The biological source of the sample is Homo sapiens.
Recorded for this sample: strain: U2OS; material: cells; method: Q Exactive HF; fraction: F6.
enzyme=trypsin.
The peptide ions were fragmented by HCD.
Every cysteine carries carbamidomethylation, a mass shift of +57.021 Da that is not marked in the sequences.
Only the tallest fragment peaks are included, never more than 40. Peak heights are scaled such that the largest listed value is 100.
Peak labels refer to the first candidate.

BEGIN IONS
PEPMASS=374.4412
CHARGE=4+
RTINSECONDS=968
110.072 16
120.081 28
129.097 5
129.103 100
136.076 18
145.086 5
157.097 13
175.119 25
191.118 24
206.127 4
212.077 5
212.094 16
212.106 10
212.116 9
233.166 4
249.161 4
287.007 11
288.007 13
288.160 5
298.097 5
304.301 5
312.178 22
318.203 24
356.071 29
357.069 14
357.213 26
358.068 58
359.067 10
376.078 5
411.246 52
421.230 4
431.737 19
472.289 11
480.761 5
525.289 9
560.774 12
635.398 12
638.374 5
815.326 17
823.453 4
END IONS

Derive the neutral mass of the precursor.
From (m/z − 1.00728) × 4 we get 1493.736 Da.

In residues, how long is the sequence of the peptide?
Its length is 13 residues.

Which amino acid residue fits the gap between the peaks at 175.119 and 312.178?
The residue matching the gap of 137.059 is histidine (H), residue mass 137.059.

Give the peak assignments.
175.119: y1 +R | 312.178: y2 +H | 411.246: y3 +V | 206.127: y3++ | 638.374: y5 +NI | 823.453: y7 +AN | 480.761: y8++ +H | 560.774: y9++ +C | 157.097: b2 +GV | 129.103: a2 | 298.097: internal CH | 110.072: immonium H | 120.081: immonium F

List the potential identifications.
GVAFCHANNIVHR 99%

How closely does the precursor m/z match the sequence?
Theory gives m/z 374.4400; the error is then +3.1 ppm.

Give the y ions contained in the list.
y1, y2, y3, y5, y7, y8 and y9.